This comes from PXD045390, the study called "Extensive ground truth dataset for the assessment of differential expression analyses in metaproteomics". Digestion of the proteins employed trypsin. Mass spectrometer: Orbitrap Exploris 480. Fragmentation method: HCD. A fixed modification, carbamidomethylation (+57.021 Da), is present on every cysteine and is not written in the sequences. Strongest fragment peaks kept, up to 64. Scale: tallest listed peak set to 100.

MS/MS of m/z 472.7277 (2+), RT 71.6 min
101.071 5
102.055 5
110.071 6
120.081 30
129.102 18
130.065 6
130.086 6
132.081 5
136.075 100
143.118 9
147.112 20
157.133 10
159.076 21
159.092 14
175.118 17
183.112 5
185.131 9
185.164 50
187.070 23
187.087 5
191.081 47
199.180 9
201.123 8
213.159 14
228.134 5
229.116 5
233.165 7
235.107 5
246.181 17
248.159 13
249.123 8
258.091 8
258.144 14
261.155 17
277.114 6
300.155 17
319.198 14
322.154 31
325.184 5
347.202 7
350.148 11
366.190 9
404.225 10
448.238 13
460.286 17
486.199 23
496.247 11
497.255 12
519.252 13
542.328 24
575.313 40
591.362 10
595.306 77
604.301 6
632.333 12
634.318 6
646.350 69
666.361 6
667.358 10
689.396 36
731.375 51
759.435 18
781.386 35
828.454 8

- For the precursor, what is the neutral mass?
  Mass (neutral) 943.441 Da, computed as (m/z − 1.00728) × 2.

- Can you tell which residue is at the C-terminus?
  Lysine (K).

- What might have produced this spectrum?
  YWFEATK
Assignment confidence: 99%

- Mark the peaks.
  {"147.112": "y1", "248.159": "y2", "319.198": "y3", "448.238": "y4", "595.306": "y5", "781.386": "y6", "350.148": "b2", "129.102": "y1-H2O", "130.086": "y1-NH3", "322.154": "a2", "102.055": "imm E", "120.081": "imm F", "136.075": "imm Y", "159.092": "imm W"}
Likely also present: LLQHVPVLDTGAR/3 at m/z 473.61, with y1 175.118, y4 404.225, y5 519.252, b5 591.362, y6 632.333, y8 828.454